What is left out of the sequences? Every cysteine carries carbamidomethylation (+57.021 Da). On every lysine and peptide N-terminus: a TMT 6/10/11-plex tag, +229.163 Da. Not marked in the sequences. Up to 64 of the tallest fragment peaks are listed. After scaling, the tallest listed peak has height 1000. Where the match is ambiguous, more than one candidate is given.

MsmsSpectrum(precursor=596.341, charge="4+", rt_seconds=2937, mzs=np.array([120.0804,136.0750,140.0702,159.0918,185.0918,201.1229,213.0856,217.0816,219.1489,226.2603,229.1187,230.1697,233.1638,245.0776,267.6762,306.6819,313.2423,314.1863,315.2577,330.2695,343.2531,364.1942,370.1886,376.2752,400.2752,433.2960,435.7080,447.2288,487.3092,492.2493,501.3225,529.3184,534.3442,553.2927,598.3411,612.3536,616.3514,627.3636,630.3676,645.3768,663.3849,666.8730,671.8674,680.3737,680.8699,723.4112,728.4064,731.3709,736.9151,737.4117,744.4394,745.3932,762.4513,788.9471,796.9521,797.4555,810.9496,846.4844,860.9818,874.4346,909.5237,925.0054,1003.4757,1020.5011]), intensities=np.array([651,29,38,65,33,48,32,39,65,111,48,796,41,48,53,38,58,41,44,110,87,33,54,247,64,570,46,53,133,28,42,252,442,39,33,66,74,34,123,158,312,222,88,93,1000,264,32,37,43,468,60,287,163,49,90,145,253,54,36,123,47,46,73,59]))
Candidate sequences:
1. LGETDEEKLFVETGK 99%
Modifications: only the fixed ones | Elemental formula: C98[13C]12H179N20[15N]3O34 | Matched intensity: 77% | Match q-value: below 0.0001 | From protein: Small ribosomal subunit protein mS23 (MRPS23, Q9Y3D9) | Position in protein: 109-123 | Taxon: Homo sapiens | Precursor neutral mass: 2381.335 Da | Order not shown by the fragments: none
Fragment annotation:
376.2752 y1
433.2960 y2
534.3442 y3
267.6762 y3++
663.3849 y4
762.4513 y5
909.5237 y6
343.2531 b1
400.2752 b2
529.3184 b3
630.3676 b4
745.3932 b5
874.4346 b6
1003.4757 b7
680.8699 b8++
737.4117 b9++
810.9496 b10++
925.0054 b12++
645.3768 y4-H2O
744.4394 y5-H2O
612.3536 b4-H2O
671.8674 b8-H2O++
728.4064 b9-H2O++
315.2577 a1
501.3225 a3
201.1229 int VE-CO
217.0816 int TD
229.1187 int VE
245.0776 int DE
487.3092 int EK
598.3411 int EEK-H2O
616.3514 int EEK
120.0804 Imm-F
230.1697 tag ion

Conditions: The origin of the sample is Homo sapiens. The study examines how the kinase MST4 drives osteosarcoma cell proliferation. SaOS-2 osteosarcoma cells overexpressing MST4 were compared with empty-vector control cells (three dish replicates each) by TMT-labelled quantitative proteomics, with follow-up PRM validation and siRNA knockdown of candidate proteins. Sample conditions: strain: SaOS-2; material: osteosarcoma cells; tmt mix: MST4 overexpression and empty vector control, three replicates each. Digest: trypsin. Fragmentation was carried out by HCD, with Orbitrap Fusion as the instrument.